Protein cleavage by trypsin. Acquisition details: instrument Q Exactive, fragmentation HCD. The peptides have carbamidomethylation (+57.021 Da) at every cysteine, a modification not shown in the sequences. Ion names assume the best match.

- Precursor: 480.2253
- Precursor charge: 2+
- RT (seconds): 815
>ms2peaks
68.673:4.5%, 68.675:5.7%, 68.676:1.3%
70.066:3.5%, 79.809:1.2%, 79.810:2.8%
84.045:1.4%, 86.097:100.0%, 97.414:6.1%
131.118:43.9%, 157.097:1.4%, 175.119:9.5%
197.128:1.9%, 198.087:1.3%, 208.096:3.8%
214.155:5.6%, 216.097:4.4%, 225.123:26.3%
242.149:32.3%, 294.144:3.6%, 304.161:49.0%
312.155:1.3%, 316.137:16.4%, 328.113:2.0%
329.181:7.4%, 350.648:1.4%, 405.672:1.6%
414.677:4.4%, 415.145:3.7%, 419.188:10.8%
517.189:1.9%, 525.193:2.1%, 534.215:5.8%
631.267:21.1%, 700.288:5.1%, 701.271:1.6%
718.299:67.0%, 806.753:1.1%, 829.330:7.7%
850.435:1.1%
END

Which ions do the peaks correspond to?
70.07: Imm-P
84.05: Imm-E-H2O
86.10: Imm-L/I
175.12: y1+
198.09: internal QS-H2O
214.16: a2+
216.10: internal QS
225.12: b2-NH3+
242.15: b2+
304.16: y2+
312.16: b3-NH3+
316.14: y5++
328.11: internal PDD
329.18: b3+
350.65: y6-H2O++
414.68: y7-H2O++
415.15: internal SPDD
419.19: y3+
517.19: y4-NH3+
534.22: y4+
631.27: y5+
700.29: y6-H2O+
701.27: y6-NH3+
718.30: y6+
829.33: y7-NH3+

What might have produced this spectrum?
LQSPDDER
Match confidence: 0.99

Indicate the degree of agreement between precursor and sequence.
The error is +0.5 ppm relative to the theoretical m/z of 480.2251.

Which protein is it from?
Glycinin G4 (GY4, P02858), residues 252 to 259.

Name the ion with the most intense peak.
m/z: 86.097 | Ion: Imm-L/I | Description: the immonium ion of leucine or isoleucine